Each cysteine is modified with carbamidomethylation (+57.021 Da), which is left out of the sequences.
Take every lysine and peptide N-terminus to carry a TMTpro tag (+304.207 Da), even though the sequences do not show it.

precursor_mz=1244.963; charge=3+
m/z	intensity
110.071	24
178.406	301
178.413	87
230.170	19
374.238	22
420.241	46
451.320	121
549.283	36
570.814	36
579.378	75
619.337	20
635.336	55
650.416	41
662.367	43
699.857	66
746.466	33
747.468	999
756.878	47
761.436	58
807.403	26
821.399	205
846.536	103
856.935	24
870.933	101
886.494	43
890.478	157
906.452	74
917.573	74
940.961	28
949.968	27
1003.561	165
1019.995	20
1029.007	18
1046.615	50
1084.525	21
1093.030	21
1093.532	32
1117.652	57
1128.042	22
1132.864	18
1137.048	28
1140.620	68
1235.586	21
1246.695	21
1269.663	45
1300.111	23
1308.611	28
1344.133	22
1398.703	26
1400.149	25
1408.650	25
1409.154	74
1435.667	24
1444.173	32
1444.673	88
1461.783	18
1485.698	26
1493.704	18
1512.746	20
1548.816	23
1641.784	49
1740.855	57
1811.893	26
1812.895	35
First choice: DEIVEIHEENEVASGTQSGGTEAEAVPAQK
Certainty: 99%
Alternative assignments: none
Modified residues: only the fixed ones; Theoretical neutral mass: 3731.8623 Da; Backbone bonds with an ion: 26 of 29; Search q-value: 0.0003; Organism: Homo sapiens; Precursor neutral mass: 3731.867 Da; Order not shown by the fragments: G15-T16, G19-T21
Fragment annotation:
110.071 → imm(H)
374.238 → y4++
420.241 → b1
451.320 → y1
549.283 → b2
570.814 → b7++
579.378 → y2
635.336 → b8++
650.416 → y3
662.367 → b3
699.857 → b9++
747.468 → y4
756.878 → b10++
761.436 → b4
821.399 → b11++
846.536 → y5
870.933 → b12++
890.478 → b5
906.452 → b13++
917.573 → y6
940.961 → b14-H2O++
949.968 → b14++
1003.561 → b6
1019.995 → b16-H2O++
1029.007 → b16++
1046.615 → y7
1084.525 → b17-NH3++
1093.030 → b17++
1093.532 → b17++ M+1
1117.652 → y8
1128.042 → b18-NH3++
1140.620 → b7
1235.586 → b21-NH3++
1246.695 → y9
1269.663 → b8
1300.111 → b22-NH3++
1308.611 → b22++
1344.133 → b23++
1398.703 → b9
1400.149 → b24-NH3++
1408.650 → b24++
1409.154 → b24++ M+1
1435.667 → b25-NH3++
1444.173 → b25++
1444.673 → b25++ M+1
1461.783 → y12
1493.704 → b26++
1512.746 → b10
1548.816 → y13
1641.784 → b11
1740.855 → b12
1811.893 → b13
1812.895 → b13 M+1

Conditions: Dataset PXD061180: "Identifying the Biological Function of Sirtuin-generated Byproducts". Taxon: Homo sapiens. Proteins were subjected to digestion with trypsin. Note that the data were acquired on Orbitrap Fusion Lumos with HCD fragmentation.